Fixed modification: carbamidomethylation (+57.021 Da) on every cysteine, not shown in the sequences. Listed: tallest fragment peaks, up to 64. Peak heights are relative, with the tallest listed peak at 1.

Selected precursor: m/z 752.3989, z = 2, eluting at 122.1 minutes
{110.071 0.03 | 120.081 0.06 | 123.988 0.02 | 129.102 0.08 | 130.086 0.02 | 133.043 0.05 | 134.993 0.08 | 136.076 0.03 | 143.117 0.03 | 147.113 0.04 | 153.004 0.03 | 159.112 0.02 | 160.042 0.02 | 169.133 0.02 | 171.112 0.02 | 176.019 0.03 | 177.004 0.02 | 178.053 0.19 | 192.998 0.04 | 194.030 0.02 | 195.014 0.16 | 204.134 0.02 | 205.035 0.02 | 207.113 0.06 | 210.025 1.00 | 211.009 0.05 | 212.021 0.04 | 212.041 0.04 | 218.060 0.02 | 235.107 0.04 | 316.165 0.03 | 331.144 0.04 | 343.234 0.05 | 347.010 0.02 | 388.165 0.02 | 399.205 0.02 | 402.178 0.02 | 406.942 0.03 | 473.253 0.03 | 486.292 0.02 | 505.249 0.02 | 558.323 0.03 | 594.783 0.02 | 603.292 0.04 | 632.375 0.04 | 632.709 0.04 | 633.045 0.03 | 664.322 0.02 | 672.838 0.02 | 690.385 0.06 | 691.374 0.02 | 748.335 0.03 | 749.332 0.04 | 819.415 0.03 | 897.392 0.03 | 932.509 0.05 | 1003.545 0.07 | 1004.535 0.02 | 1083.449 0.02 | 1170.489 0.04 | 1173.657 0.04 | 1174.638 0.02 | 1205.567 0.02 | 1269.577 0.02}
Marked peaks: y1 +K = 147.113; y3 +PV = 343.234; y6 +PSY = 690.385; y8 +IE = 932.509; y9 +A = 1003.545; y11 +GL = 1173.657; b2 +GL = 171.112; b3 +C = 331.144; b4 +G = 388.165; y1-H2O = 129.102; y1-NH3 = 130.086; a2 = 143.117; C(cam) immonium = 133.043; Y immonium = 136.076
Possible identities:
1. GLCGLAIEPSYPVK	90%
Modified residues: only the fixed ones | Elemental formula: C68H110N16O20S | Theoretical neutral mass: 1502.7803 Da | Precursor error: +2.0 ppm | Bonds covered: 8 of 13 | Order not shown by the fragments: G1-L2, I7-E8, P9-Y11, P12-V13

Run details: Organism: Nicotiana benthamiana. The study examines protein partners of Arabidopsis nuclear RNase P and RNase Z, focusing on the tRNA methyltransferase TRM1A. Tagged Arabidopsis TRM1A (CFP-HA) was transiently expressed in Nicotiana benthamiana leaves, alone or together with FLAG-tagged nuclear RNase Z (TRZ3), and co-purifying proteins were identified by immunoprecipitation and mass spectrometry in triplicate. Sample details: material: leaves; extract: immunoprecipitation. The proteins underwent trypsin digestion. Mass spectrometer: Q Exactive.